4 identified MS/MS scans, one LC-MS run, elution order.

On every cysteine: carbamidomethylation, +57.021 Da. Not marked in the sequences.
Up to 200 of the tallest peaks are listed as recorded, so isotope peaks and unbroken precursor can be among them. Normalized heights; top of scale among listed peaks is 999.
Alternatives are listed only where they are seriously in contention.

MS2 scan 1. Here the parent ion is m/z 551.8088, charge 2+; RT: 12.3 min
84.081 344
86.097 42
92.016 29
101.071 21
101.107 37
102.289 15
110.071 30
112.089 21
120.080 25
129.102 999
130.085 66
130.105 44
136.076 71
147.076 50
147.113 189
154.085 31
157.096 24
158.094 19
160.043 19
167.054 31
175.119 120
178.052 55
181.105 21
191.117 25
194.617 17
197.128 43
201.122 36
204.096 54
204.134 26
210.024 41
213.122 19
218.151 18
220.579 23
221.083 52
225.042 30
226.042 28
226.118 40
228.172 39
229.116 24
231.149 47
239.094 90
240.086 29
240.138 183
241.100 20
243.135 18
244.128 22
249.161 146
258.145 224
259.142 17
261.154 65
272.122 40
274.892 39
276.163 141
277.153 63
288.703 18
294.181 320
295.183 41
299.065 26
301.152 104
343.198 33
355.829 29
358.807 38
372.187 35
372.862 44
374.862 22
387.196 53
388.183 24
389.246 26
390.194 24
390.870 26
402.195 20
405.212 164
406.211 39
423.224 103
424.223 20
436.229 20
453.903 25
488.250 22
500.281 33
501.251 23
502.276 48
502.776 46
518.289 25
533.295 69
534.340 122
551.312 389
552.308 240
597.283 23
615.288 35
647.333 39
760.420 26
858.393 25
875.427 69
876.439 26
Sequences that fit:
1. VKDIEKENK (confidence 90%)
Chemical formula: C47H83N13O17 | Calculated mass: 1101.6030 Da | From protein: Girdin (Ccdc88a, Q5SNZ0) | Residues: 582-590
Interpreted peaks:
129.10 y1-H2O
84.08 K-NH3 immonium
147.11 y1
130.09 y1-NH3
261.15 y2
502.28 y8++
502.78 y8++ 13C
130.11 y1-H2O 13C
86.10 L/I immonium
228.17 b2
647.33 y5
101.11 K immonium
372.19 y3-H2O
500.28 y4-H2O
343.20 b3
760.42 y6
518.29 y4
390.19 y3
244.13 y2-NH3

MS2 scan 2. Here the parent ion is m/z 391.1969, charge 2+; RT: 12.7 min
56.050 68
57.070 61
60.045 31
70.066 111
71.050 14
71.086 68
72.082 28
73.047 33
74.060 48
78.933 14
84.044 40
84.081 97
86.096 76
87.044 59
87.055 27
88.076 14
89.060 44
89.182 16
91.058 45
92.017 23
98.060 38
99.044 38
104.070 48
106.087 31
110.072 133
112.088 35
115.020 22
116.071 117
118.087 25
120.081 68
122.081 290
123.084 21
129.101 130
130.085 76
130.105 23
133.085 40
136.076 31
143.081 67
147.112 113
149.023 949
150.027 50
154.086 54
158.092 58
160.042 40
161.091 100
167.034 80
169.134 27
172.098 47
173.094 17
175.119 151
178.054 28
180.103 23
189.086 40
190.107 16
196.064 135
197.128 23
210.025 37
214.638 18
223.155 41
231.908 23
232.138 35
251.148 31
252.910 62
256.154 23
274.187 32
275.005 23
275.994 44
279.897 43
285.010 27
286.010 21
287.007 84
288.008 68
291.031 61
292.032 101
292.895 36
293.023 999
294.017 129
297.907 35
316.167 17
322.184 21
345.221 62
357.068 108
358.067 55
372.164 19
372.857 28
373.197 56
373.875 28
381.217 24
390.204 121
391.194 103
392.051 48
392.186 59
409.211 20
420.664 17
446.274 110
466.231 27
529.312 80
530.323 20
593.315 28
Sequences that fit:
1. STM[Oxidation]TLGR (confidence 90%)
Chemical formula: C30H56N10O12S | Calculated mass: 780.3800 Da | From protein: ELKS/Rab6-interacting/CAST family member 1 (Erc1, Q99MI1) | Residues: 87-93
Interpreted peaks:
175.12 y1
446.27 y4
391.19 precursor++
161.09 a2
529.31 y5-CH4SO
86.10 L/I immonium
345.22 y3
158.09 y1-NH3
74.06 T immonium
189.09 b2
112.09 R-NH3 immonium
232.14 y2
60.05 a1
593.32 y5
214.64 y4-H2O++

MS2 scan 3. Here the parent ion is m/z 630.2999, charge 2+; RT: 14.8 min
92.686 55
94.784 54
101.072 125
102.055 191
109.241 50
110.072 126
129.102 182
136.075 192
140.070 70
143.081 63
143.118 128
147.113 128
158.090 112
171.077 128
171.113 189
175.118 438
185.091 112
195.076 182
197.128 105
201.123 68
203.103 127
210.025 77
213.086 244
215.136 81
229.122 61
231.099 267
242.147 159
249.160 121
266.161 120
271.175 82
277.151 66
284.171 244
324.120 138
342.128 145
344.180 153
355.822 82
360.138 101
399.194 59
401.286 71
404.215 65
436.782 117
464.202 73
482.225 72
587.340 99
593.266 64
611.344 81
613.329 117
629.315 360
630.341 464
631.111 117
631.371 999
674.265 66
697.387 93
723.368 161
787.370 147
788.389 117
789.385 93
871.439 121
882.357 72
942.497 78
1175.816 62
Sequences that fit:
1. ETEILQM[Oxidation]DHK (confidence 99%)
Chemical formula: C52H86N14O20S | Calculated mass: 1258.5864 Da
Interpreted peaks:
231.10 b2
213.09 b2-H2O
284.17 y2
102.06 a1
129.10 y1-H2O
344.18 int. TEI
787.37 y6
342.13 b3-H2O
147.11 y1
203.10 a2
110.07 H immonium
101.07 Q immonium
266.16 y2-H2O
360.14 b3
399.19 y3

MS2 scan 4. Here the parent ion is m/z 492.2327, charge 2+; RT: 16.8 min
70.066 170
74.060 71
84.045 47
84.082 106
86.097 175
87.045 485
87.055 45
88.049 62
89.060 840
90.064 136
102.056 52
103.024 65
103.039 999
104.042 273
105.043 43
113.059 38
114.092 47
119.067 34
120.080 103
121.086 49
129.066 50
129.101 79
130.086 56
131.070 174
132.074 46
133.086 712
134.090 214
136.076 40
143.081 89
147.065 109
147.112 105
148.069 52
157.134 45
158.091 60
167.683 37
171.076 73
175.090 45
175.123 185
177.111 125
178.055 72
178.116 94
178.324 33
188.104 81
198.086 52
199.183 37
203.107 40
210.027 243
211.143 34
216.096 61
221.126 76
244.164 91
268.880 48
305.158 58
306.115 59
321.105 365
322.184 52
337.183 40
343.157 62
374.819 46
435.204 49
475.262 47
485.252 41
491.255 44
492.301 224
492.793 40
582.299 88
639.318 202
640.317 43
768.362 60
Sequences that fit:
1. NTEGPYFR (confidence 99%)
Chemical formula: C44H62N12O14 | Calculated mass: 982.4508 Da | From protein: Isoform 9 of Disintegrin and metalloproteinase domain-containing protein 22 (Adam22, Q9R1V6-11) | Residues: 916-923
Interpreted peaks:
639.32 y5
70.07 P immonium
120.08 F immonium
582.30 y4
188.10 a2
74.06 T immonium
216.10 b2
158.09 y1-NH3
768.36 y6
305.16 y2-NH3
322.18 y2
198.09 b2-H2O
435.20 y7++
84.05 E-H2O immonium
87.06 a1
640.32 y5 13C
485.25 y3
136.08 Y immonium

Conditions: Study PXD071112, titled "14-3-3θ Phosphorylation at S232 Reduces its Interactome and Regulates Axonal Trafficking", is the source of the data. Species of origin: Mus musculus. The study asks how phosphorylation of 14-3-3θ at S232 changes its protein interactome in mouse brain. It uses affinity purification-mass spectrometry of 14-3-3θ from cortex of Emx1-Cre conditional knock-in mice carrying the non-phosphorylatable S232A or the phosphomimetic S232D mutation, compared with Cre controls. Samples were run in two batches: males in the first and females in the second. Recorded for this sample: material: cerebral cortex; genotype: 14-3-3θ S232D knock-in; sex: male; time: 3 months of age; extract: anti-14-3-3θ immunoprecipitation. Enzyme: trypsin. MS instrument: LTQ Orbitrap Velos | fragmentation: HCD.